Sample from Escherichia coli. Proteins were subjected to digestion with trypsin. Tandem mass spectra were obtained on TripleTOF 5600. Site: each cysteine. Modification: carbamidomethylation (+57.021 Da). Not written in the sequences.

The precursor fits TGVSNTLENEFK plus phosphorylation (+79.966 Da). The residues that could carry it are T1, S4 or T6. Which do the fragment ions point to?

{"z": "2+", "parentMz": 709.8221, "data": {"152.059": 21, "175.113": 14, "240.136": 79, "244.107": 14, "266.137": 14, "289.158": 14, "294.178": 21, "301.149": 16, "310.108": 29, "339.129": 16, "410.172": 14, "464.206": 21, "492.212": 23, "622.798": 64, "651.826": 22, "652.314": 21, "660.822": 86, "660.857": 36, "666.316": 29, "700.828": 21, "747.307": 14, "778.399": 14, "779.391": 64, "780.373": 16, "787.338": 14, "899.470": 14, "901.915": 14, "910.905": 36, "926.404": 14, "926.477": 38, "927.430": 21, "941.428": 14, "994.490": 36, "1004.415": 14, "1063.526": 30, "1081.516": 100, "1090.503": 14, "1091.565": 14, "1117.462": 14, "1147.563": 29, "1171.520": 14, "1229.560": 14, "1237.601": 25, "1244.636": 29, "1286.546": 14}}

The site is T1, and the peptide is written T(+79.97)GVSNTLENEFK. T1 fits y9 at 1081.516 and y11 at 1237.601; the alternative, S4, fails to. The signal assigned to y8 at 994.490, y9 at 1081.516 and y11 at 1237.601 is compatible with T1 and not with T6.

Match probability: 0.90
Ion assignments: y9 = 1081.516, precursor-H3PO4^2+ = 660.822, b3-H3PO4 = 240.136, y6 = 779.391, y8 = 994.490, y9-H2O = 1063.526, y5 = 666.316, y11 = 1237.601, y2 = 294.178, internal VSN = 301.149